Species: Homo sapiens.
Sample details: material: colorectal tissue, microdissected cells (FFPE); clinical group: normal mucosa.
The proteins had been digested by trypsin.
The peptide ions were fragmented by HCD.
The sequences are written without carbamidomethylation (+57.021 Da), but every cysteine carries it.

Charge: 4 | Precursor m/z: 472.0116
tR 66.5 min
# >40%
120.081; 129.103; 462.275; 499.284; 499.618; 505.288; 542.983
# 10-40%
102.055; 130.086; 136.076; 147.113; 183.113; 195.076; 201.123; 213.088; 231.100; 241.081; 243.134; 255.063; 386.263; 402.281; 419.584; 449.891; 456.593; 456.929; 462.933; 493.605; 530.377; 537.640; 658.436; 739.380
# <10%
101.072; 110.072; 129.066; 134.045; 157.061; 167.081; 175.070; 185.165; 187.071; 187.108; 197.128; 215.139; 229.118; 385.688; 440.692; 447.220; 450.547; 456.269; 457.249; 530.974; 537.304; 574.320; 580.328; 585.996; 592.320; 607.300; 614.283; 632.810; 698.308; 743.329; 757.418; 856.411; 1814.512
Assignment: EELEQREAELQKVRK, high
PTMs: none
Error: +5.7 ppm
Backbone bonds with an ion: 10 of 14
From protein: Eukaryotic translation initiation factor 3 subunit A (EIF3A, Q14152)
Taxon: Homo sapiens
Stretches of unproven order: R6-E9, V13-R14
What each peak is: 147.113 (y1 +K); 402.281 (y3 +VR); 530.377 (y4 +K); 658.436 (y5 +Q); 386.263 (y6 2+ +L); 419.584 (y10 3+); 462.275 (y11 3+ +Q); 757.418 (y12 2+ +E); 505.288 (y12 3+); 542.983 (y13 3+ +L); 585.996 (y14 3+ +E); 129.103 (y1-H2O); 130.086 (y1-NH3); 241.081 (b2-H2O); 102.055 (a1); 231.100 (a2); 215.139 (int. EL-CO); 243.134 (int. EL); 499.284 (int. ELQK); 101.072 (immonium Q)